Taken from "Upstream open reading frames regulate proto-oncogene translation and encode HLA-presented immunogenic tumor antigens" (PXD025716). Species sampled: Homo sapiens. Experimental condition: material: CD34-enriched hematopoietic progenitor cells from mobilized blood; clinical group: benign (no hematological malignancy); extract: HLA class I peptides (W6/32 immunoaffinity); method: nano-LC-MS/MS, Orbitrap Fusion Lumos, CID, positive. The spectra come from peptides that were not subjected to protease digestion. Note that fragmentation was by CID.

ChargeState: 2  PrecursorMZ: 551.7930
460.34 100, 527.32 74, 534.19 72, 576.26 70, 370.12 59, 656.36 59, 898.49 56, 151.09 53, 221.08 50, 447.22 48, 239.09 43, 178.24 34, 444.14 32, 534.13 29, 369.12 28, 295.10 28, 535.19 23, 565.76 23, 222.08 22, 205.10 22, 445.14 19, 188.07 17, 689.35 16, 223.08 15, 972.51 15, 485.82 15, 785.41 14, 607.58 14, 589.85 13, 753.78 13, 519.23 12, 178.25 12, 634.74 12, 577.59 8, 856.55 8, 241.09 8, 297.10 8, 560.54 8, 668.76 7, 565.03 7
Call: ATLQIEELW 99%
Modifications: none
Formula: C51H79N11O16
Calculated mass: 1101.5706 Da
Precursor mass error: +0.7 ppm
Bonds covered: 5 of 8
Residues whose order the peaks leave open: A1-Q4
Fragment annotation:
460.34 100 ?, 527.32 74 b_5, 534.19 72 ?, 576.26 70 y_4, 370.12 59 ?, 656.36 59 b_6, 898.49 56 b_8, 151.09 53 ?, 221.08 50 ?, 447.22 48 y_3, 239.09 43 ?, 178.24 34 ?, 444.14 32 ?, 534.13 29 ?, 369.12 28 ?, 295.10 28 ?, 535.19 23 ?, 565.76 23 ?, 222.08 22 ?, 205.10 22 y_1, 445.14 19 ?, 188.07 17 ?, 689.35 16 y_5, 223.08 15 ?, 972.51 15 ?, 485.82 15 ?, 785.41 14 b_7, 607.58 14 ?, 589.85 13 ?, 753.78 13 ?, 519.23 12 ?, 178.25 12 ?, 634.74 12 ?, 577.59 8 ?, 856.55 8 ?, 241.09 8 ?, 297.10 8 ?, 560.54 8 ?, 668.76 7 ?, 565.03 7 ?